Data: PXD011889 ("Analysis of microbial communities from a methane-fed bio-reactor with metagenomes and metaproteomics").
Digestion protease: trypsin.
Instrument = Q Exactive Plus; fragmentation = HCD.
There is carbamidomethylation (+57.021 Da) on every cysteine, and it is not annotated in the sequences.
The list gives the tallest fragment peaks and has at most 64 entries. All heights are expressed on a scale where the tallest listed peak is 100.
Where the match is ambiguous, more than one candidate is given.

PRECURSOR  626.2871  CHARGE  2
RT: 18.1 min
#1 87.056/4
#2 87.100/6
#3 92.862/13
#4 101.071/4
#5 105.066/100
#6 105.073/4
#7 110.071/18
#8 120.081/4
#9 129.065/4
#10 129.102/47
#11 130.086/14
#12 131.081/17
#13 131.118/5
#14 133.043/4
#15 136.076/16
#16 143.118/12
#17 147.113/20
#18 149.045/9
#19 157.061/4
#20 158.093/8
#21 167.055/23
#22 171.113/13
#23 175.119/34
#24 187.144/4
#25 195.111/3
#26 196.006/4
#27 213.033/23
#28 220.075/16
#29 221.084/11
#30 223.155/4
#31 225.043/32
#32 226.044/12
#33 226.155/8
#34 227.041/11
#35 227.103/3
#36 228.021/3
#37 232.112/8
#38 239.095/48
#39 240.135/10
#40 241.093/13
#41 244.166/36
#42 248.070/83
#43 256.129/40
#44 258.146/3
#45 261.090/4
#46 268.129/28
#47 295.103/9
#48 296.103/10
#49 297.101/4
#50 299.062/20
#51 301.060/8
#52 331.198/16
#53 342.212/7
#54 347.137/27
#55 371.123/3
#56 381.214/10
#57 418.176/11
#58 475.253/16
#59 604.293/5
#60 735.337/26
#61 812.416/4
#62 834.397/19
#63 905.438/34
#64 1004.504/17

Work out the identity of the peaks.
129.102 y1-H2O, 130.086 y1-NH3, 133.043 imm. C(cam), 147.113 y1, 220.075 a2, 226.155 y2-H2O, 244.166 y2, 248.070 b2, 331.198 y3, 347.137 b3, 418.176 b4, 475.253 y5, 604.293 y6, 735.337 y7, 834.397 y8, 905.438 y9, 1004.504 y10

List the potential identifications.
SCVAVMEGSSPK 99%